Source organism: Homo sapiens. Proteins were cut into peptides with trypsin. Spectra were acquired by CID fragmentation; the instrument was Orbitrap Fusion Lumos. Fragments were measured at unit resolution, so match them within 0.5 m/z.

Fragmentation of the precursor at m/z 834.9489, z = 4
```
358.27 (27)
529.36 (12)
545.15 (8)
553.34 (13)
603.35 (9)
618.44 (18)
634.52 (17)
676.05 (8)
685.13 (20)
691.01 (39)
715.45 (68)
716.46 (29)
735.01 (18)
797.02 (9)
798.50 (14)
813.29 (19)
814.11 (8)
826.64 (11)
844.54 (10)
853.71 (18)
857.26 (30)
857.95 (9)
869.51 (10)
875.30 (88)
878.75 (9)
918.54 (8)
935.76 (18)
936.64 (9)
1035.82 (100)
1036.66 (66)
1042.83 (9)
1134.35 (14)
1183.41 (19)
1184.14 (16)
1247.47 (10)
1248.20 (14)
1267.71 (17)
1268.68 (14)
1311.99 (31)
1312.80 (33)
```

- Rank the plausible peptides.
  * (+229.16)-DALPEYSTFDVNMK(+229.16)PVVQEPNQK(+229.16), probability 0.99

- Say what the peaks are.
  - y_1-H2O or y_4(2+), 358.27
- b_3, 529.36
- y_3, 618.44
- y_9(2+), 634.52
- y_4, 715.45
- y_4 M+1, 716.46
- y_10(2+), 813.29
- y_5, 844.54
- b_13(2+), 857.26
- y_11-H2O(2+), 869.51
- y_11(2+), 878.75
- b_6, 918.54
- y_12(2+), 935.76
- b_14(2+), 1035.82
- y_14(2+), 1042.83
- b_17(2+), 1183.41
- b_18(2+), 1247.47
- y_9, 1267.71
- y_9 M+1, 1268.68
- b_19(2+), 1311.99

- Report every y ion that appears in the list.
  y3, y4, y5, y9, y10, y11, y12 and y14.